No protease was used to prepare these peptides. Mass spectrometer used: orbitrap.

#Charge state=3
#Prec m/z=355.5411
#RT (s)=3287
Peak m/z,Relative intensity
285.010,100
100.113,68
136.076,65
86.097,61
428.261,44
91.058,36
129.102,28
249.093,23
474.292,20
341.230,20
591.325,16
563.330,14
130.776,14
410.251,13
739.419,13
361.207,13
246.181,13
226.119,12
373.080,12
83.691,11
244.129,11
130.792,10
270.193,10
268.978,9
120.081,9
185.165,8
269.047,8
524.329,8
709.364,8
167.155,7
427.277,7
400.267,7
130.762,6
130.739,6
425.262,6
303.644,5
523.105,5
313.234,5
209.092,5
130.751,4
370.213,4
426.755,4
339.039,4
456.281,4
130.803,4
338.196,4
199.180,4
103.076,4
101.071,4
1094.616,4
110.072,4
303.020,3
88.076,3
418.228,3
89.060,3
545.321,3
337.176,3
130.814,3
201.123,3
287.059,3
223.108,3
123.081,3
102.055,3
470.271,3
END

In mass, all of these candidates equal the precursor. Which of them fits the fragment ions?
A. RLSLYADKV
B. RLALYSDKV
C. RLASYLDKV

C, RLASYLDKV.

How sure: very high
Peaks accounted for: y2 at 246.181, y3 at 361.207, y4 at 474.292, b2 at 270.193, b3 at 341.230, b4 at 428.261, b5 at 591.325, y4-18 at 456.281, b4-18 at 410.251, a3 at 313.234, a4 at 400.267, a5 at 563.330, Imm-L/I at 86.097, Imm-Y at 136.076